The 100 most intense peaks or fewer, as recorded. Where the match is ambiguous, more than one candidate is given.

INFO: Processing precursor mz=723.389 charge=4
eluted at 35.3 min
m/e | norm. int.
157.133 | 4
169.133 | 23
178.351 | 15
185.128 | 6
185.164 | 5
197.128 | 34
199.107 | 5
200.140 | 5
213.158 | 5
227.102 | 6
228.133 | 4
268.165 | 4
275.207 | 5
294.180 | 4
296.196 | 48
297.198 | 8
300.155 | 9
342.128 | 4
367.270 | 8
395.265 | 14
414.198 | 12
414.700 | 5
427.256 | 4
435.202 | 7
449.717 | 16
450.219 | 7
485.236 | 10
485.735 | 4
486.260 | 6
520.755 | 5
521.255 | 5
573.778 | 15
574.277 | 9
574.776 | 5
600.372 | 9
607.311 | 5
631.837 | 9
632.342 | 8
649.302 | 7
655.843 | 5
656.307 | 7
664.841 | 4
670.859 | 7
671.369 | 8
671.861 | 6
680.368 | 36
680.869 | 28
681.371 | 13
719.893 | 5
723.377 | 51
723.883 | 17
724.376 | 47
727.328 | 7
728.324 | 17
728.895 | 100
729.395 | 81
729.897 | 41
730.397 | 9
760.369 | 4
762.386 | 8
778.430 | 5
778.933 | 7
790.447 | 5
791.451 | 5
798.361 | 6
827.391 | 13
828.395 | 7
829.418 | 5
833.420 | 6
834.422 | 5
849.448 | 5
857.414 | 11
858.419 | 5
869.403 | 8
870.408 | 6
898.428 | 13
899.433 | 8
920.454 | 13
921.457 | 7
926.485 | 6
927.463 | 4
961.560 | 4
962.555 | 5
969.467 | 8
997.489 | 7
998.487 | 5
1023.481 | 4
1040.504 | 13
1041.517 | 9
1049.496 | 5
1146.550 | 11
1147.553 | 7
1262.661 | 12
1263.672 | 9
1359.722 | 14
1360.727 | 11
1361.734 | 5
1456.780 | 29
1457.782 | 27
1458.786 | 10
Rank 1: [Carbamyl]-KPEDGSAVAAAPVVVPPPVEEAHPVEKK (20%); else K[Carbamyl]PEDGSAVAAAPVVVPPPVEEAHPVEKK (5%)
The peaks do not settle the modification site.
Precursor neutral mass: 2889.527 Da
Peak labels (first sequence):
728.895 y13 2+
729.395 y13 2+ 13C
296.196 int PVV
729.897 y13 2+ 13C2
680.368 y12 2+
197.128 int PV
1456.780 y13
680.869 y12 2+ 13C
1457.782 y13 13C
169.133 int PV-CO
728.324 b7
449.717 b9 2+
395.265 int PVVV
1359.722 y12
898.428 b9
681.371 y12 2+ 13C2
827.391 b8
1040.504 b11
414.198 b8 2+
1262.661 y11
1360.727 y12 13C
485.236 b10 2+
1458.786 y13 13C2
730.397 y13 2+ 13C3
600.372 y5
631.837 y11 2+
1263.672 y11 13C
671.369 y12-H2O 2+
632.342 y11 2+ 13C
969.467 b10
297.198 int PVV 13C
899.433 b9 13C
828.395 b8 13C
450.219 b9 2+ 13C
435.202 int EAHP
778.933 y14 2+ 13C
486.260 y13 3+
227.102 int PE
1361.734 y12 13C2
414.700 b8 2+ 13C
778.430 y14 2+
719.893 y13-H2O 2+
275.207 y2
521.255 b11 2+ 13C
520.755 b11 2+
199.107 int PE-CO
342.128 int PED
1023.481 b11-NH3
485.735 b10 2+ 13C
268.165 int APV
294.180 int VPP

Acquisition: Organism: Arabidopsis thaliana. Total protein from 11-day-old whole seedlings, chloroform-methanol precipitation, urea lysis, DTT/iodoacetamide, overnight tryptic digestion, C18 desalting; label-free LC-MS/MS on an Orbitrap Fusion Lumos. The sample: material: whole seedlings; time: 11 days old. Protease for the digest: trypsin. Note that the data were acquired on Orbitrap Fusion Lumos with HCD fragmentation.